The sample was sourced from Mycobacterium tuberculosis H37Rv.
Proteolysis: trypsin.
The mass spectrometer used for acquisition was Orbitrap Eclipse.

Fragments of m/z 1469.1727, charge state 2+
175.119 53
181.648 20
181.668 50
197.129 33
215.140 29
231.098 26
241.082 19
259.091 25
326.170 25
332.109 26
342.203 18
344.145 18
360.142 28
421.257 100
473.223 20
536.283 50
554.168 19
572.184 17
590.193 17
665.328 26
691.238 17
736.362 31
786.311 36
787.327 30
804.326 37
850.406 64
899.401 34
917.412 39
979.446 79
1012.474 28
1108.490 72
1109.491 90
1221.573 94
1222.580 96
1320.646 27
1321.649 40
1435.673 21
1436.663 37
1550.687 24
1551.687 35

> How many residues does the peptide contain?
Number of residues: 25.

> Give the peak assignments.
m/z 175.119: y(1) +R
m/z 421.257: y(3) +FV
m/z 536.283: y(4) +D
m/z 665.328: y(5) +E
m/z 736.362: y(6) +A
m/z 850.406: y(7) +N
m/z 979.446: y(8) +E
m/z 1108.490: y(9) +E
m/z 1221.573: y(10) +L
m/z 1320.646: y(11) +V
m/z 1435.673: y(12) +D
m/z 1550.687: y(13) +D
m/z 215.140: b(2) +LT
m/z 473.223: b(4) +EE
m/z 804.326: b(7) +TDD
m/z 917.412: b(8) +L
m/z 197.129: b(2)-H2O
m/z 326.170: b(3)-H2O
m/z 786.311: b(7)-H2O
m/z 899.401: b(8)-H2O
m/z 1012.474: b(9)-H2O
m/z 231.098: internal TE
m/z 241.082: internal EE-H2O
m/z 259.091: internal EE
m/z 332.109: internal TDD
m/z 342.203: internal DLL
m/z 344.145: internal DDL
m/z 360.142: internal TEE
m/z 1109.491: y(9)+i
m/z 1222.580: y(10)+i
m/z 1321.649: y(11)+i
m/z 1551.687: y(13)+i

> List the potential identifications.
LTEETDDLLDEIDDVLEENAEDFVR (near certain)

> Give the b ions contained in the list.
b2, b4, b7 and b8.